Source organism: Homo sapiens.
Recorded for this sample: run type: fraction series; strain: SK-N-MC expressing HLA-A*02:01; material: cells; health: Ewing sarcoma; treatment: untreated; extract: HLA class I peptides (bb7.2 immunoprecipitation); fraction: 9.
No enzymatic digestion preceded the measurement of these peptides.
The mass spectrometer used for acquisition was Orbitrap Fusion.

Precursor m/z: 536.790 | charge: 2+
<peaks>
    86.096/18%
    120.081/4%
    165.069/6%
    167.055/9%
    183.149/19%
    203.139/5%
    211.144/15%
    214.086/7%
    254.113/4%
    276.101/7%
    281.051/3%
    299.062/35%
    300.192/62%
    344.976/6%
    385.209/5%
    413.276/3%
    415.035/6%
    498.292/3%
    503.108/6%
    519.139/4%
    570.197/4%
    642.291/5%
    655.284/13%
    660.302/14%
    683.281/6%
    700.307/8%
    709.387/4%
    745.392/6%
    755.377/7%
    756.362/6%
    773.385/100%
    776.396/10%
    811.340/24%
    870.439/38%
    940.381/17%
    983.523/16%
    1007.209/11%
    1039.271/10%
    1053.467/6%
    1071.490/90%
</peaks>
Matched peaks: 203.139 y2, 300.192 y3, 413.276 y4, 660.302 b6, 773.385 b7, 870.439 b8, 983.523 b9, 642.291 b6-H2O, 755.377 b7-H2O, 756.362 b7-NH3, 745.392 a7, 183.149 int. LP-CO, 211.144 int. LP, 86.096 immonium L/I
Best match: KPSDMTLPLA (leaning, 75%); M(+15.99)QPSSLLPLA (doubtful, 15%)
Another sequence also explains some of the peaks.
Measured neutral mass: 1071.565 Da